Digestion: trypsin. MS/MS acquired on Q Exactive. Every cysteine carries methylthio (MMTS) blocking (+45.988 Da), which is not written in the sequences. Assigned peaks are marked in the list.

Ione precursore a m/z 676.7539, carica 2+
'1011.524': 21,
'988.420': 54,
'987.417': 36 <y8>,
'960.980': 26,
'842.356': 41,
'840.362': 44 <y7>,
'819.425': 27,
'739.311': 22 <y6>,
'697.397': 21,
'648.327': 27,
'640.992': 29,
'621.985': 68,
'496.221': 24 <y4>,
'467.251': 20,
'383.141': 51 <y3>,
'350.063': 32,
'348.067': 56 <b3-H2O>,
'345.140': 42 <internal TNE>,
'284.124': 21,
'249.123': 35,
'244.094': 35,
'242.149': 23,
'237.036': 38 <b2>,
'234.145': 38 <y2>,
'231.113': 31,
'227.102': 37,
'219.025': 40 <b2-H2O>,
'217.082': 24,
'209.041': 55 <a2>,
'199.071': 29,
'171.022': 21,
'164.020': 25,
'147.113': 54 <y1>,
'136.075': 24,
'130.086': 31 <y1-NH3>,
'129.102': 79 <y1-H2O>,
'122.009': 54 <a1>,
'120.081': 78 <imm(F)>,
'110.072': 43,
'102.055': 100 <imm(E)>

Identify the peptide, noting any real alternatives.
#1 CSEFTNEICSK, probability 0.99

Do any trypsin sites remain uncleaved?
None were missed.